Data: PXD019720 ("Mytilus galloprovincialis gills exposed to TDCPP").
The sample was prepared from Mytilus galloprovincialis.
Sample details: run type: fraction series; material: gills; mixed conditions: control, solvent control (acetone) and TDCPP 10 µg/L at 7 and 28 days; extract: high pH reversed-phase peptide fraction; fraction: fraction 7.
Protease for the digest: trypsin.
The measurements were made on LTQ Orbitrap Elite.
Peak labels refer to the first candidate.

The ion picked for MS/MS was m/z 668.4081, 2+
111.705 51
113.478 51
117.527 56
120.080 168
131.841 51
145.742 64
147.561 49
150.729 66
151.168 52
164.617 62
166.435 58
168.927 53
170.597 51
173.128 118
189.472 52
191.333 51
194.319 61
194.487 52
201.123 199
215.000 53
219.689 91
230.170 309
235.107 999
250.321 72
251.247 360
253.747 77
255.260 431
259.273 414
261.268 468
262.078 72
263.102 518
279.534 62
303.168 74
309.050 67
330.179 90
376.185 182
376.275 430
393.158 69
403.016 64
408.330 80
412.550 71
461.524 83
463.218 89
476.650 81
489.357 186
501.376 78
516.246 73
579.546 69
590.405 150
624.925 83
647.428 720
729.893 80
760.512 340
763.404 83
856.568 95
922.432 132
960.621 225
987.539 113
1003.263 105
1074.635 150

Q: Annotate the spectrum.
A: 376.28 (y1+) | 489.36 (y2+) | 590.41 (y3+) | 647.43 (y4+) | 760.51 (y5+) | 960.62 (y7+) | 263.10 (b2+) | 376.19 (b3+) | 463.22 (b4+) | 856.57 (y6-NH3+) | 235.11 (a2+) | 173.13 (int(LS-CO)) | 201.12 (int(LS)) | 120.08 (imm(F)) | 230.17 (tag ion)

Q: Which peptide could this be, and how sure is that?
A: DFLSLLGTLK[TMT6plex]
Match probability: 0.99

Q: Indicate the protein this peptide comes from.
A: EF-hand domain-containing protein (MGAL_10B044847, A0A8B6BEK1), residues 509 to 518.

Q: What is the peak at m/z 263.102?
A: Identity of m/z 263.102: b2+ - the first 2 residues (DF), charge 1+.